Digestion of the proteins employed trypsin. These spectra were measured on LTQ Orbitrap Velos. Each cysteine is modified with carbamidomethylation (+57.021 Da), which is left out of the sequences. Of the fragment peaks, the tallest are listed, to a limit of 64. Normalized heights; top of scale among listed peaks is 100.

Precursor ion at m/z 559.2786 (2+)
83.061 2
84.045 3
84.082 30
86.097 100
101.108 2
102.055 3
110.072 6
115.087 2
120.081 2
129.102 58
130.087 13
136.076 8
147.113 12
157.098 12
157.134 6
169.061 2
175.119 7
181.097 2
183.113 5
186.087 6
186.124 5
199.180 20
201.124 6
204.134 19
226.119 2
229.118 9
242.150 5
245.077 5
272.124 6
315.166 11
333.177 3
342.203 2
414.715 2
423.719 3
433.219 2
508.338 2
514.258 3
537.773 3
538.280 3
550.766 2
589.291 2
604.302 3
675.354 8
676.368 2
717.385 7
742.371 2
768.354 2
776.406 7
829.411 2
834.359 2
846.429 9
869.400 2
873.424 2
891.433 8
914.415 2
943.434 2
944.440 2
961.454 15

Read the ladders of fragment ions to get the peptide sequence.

Charge 2+ and m/z 559.2786 put the neutral mass of the precursor at 1116.543 Da.

Starting from water plus a proton (19.018), the y series reads from the C-terminus:
y1 147.113: +128.095 = K
y2 204.134: +57.021 = G
y3 333.177: +129.043 = E
y5 604.302: +271.125 = a gap consistent with D + R
y6 717.385: +113.083 = L/I
y7 846.429: +129.044 = E
y8 961.454: +115.025 = D
Whole peptide (MH+) minus the last y ion: 156.10 = a gap consistent with R, or G + V

Series: b; read from: N-terminus; start: a proton (1.007):
b ion 157.098: +156.091 = a gap consistent with R, or G + V
b ion 272.124: +115.026 = D
b ion 514.258: +242.134 = a gap consistent with E + L/I, or K + N
b ion 914.415: +400.157 = an unread stretch
From the last b ion up to MH+ less water: 185.12 = a gap consistent with G + K

These singly charged ions give only part of the sequence: [156.091 Da]DEL[271.125 Da]EGK. L is written for L/I.

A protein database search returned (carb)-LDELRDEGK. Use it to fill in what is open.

(carb)-L accounts for the 156.091 gap (calc. 156.090).
RD accounts for the 271.125 gap (calc. 271.128).
Total: 1116.541 Da calculated, 1116.543 Da from the precursor.

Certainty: 90%
Peak identities: 86.097 is immonium L/I, 129.102 is a1, 84.082 is immonium K-NH3, 204.134 is y2, 961.454 is y8, 130.087 is y1-NH3, 147.113 is y1, 157.098 is b1, 315.166 is y3-H2O, 846.429 is y7, 717.385 is y6, 272.124 is b2, 186.124 is y2-H2O, 245.077 is int DE, 333.177 is y3, 423.719 is y7++, 102.055 is immonium E, 84.045 is immonium E-H2O, 514.258 is b4, 604.302 is y5, 414.715 is y7-H2O++, 944.440 is y8-NH3, 550.766 is precursor-NH3++, 768.354 is b6-NH3, 914.415 is b7, 943.434 is y8-H2O, 829.411 is y7-NH3, 101.108 is immonium K